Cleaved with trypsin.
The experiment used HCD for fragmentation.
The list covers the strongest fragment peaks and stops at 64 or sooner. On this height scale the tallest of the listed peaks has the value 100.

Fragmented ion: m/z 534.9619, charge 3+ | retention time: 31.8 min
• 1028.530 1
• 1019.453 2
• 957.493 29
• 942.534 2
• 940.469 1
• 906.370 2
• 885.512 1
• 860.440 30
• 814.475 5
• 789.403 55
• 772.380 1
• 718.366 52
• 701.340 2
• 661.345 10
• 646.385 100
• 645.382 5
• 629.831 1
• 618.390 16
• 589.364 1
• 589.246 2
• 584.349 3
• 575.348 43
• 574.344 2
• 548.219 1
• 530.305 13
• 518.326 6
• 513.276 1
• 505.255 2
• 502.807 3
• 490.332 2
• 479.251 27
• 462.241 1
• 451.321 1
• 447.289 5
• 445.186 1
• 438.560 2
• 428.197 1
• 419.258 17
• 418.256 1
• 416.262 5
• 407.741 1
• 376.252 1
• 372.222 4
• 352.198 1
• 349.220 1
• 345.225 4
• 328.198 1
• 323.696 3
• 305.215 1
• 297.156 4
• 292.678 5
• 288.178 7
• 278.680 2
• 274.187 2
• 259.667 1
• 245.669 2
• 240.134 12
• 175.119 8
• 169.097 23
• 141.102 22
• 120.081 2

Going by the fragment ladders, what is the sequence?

With a charge of 3+, the precursor at m/z 534.9619 amounts to 1601.864 Da as a neutral molecule.

y-ion ladder, read starting at the C-terminus, from H2O plus a proton (19.018):
y1 175.119: +156.101 = R
y2 274.187: +99.068 = V
y3 345.225: +71.038 = A
y4 416.262: +71.037 = A
y5 530.305: +114.043 = N
y6 661.345: +131.040 = M
y7 718.366: +57.021 = G
y8 789.403: +71.037 = A
y9 860.440: +71.037 = A
y10 957.493: +97.053 = P
y11 1028.530: +71.037 = A
From the end of the y ladder to the whole peptide (MH+): 574.34 = maybe N + R, after taking off the terminal +304.21; order not shown

The b series is read from the N-terminus and starts from a proton (1.007):
b1 419.258: +418.251 = N with the terminal +304.21
b2 518.326: +99.068 = V
b3 575.348: +57.022 = G
b4 646.385: +71.037 = A
b6 814.475: +168.090 = maybe A + P; order not shown
b7 885.512: +71.037 = A
b8 942.534: +57.022 = G

Answer: the peptide is [+304.2071]-NVGAPAAGMNAAVR, with calculated mass 1601.863 Da.

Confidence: almost certain
Peak annotations: y1 175.119, y2 274.187, y3 345.225, y4 416.262, y5 530.305, y6 661.345, y7 718.366, y8 789.403, y9 860.440, y10 957.493, y10++ 479.251, y11 1028.530, b1 419.258, b2 518.326, b3 575.348, b4 646.385, b6 814.475, b7 885.512, b8 942.534, y3-NH3 328.198, y5-NH3 513.276, y7-NH3 701.340, y8-NH3 772.380, y10-NH3 940.469, a2 490.332, a4 618.390, internal AP-CO 141.102, internal AP 169.097, internal APA 240.134, internal GAPA 297.156, internal PAAGM 428.197, tag ion 305.215